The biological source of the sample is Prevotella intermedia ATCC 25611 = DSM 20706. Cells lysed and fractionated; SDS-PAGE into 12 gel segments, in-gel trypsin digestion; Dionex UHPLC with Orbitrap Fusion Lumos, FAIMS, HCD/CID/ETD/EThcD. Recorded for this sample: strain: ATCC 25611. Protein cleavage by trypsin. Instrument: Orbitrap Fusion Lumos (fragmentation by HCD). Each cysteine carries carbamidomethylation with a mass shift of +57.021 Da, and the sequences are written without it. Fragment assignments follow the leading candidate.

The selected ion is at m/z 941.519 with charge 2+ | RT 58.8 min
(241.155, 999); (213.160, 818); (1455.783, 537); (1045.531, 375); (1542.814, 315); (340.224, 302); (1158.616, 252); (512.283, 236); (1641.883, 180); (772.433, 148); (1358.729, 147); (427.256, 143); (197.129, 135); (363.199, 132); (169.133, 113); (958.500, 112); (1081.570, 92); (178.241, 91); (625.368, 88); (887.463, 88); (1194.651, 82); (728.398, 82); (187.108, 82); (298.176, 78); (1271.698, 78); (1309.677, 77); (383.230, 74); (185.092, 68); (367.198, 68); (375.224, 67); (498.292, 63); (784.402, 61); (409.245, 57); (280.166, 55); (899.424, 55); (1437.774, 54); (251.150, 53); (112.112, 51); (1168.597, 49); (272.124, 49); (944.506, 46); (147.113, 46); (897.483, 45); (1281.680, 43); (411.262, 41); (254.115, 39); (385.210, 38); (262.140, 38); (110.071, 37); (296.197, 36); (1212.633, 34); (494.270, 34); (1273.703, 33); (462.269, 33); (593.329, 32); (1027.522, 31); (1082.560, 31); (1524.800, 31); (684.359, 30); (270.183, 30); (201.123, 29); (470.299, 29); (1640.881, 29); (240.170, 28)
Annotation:
- 147.113: y1 +K
- 262.140: y2 +D
- 375.224: y3 +L
- 512.283: y4 +H
- 625.368: y5 +L
- 772.433: y6 +F
- 887.463: y7 +D
- 958.500: y8 +A
- 1045.531: y9 +S
- 1158.616: y10 +L
- 1271.698: y11 +L
- 1358.729: y12 +S
- 1455.783: y13 +P
- 728.398: y13(2+)
- 1542.814: y14 +S
- 1641.883: y15 +V
- 241.155: b2 +[Delta:H(2)C(2)]-TL
- 340.224: b3 +V
- 427.256: b4 +S
- 494.270: y4-18
- 1027.522: y9-18
- 1437.774: y13-18
- 1524.800: y14-18
- 409.245: b4-18
- 593.329: b6-18
- 213.160: a2
- 185.092: SP internal
- 187.108: VS internal
- 201.123: SL internal
- 251.150: LH internal
- 254.115: SPS-18 internal
- 272.124: SPS internal
- 280.166: PSL-18 internal
- 298.176: PSL internal
- 385.210: SPSL internal
- 411.262: PSLL internal
- 498.292: PSLLS internal
- 110.071: imm. H
Rank 1: [Delta:H(2)C(2)]-TLVSPSLLSADFLHLDK
Estimated confidence: 80%
Alternatives: something else (20%)
Measured neutral mass: 1881.023 Da